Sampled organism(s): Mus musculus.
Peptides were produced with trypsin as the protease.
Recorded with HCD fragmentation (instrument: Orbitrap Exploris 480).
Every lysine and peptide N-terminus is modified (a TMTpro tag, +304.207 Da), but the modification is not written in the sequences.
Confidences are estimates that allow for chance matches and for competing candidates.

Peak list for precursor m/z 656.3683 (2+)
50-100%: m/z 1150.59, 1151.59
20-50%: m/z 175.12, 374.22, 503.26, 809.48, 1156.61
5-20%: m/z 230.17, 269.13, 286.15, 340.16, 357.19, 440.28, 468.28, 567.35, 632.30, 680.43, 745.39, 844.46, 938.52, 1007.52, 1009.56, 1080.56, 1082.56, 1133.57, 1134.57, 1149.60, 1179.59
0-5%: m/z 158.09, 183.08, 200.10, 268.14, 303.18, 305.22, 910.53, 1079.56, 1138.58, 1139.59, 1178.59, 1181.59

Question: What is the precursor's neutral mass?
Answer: First m/z − 1.00728, then × 2: 1310.722 Da.

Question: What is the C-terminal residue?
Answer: The residue is arginine (R).

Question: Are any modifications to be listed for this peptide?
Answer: No, none.

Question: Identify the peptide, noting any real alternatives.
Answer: YVLEEAQR [0.99]

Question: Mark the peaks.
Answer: 175.12 (y1); 303.18 (y2); 374.22 (y3); 503.26 (y4); 632.30 (y5); 745.39 (y6); 844.46 (y7); 468.28 (b1); 567.35 (b2); 680.43 (b3); 809.48 (b4); 938.52 (b5); 1009.56 (b6); 158.09 (y1-NH3); 286.15 (y2-NH3); 357.19 (y3-NH3); 440.28 (a1); 910.53 (a5); 305.22 (tag ion)